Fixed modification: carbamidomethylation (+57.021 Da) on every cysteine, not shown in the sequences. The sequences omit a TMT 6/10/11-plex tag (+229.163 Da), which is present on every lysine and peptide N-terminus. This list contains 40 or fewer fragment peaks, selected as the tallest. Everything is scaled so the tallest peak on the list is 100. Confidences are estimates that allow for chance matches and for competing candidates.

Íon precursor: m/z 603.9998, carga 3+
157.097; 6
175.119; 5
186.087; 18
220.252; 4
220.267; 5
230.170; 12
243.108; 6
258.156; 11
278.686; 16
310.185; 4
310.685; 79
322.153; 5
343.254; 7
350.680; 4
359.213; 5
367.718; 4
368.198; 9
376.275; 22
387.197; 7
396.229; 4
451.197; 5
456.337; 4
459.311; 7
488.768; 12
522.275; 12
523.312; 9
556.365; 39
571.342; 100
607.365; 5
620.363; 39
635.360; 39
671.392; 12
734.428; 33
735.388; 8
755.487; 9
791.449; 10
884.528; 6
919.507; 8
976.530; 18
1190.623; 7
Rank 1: EYLVGQGVDPM(ox)K [99%]
Molecular formula: C75[13C]8H134N16[15N]2O24S | Protein match: OmpA-like domain-containing protein (DQK91_12675, A0A6P1ZG84) | Protein positions: 296-307 | Order not shown by the fragments: none
Identified fragments:
- internal VG, 157.10
- internal GQ, 186.09
- whole tag, 230.17
- internal GQG, 243.11
- y3-CH4SO(2+), 278.69
- y3(2+), 310.69
- b1, 359.21
- y4(2+), 368.20
- y1, 376.28
- y2-CH4SO, 459.31
- b2, 522.28
- y2, 523.31
- y3-CH4SO, 556.37
- a3, 607.37
- y3, 620.36
- b3, 635.36
- y4-CH4SO, 671.39
- b4, 734.43
- y4, 735.39
- b5, 791.45
- b6, 919.51
- b7, 976.53
- b9, 1190.62

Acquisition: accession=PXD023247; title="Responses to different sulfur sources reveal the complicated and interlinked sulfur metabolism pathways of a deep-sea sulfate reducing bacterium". The sample was obtained from Oceanidesulfovibrio marinus. Sample conditions: run type: fraction series; strain: CS1; material: cells. Proteolysis was carried out with trypsin. The peptide ions were fragmented by HCD; the mass spectrometer was Q Exactive Plus.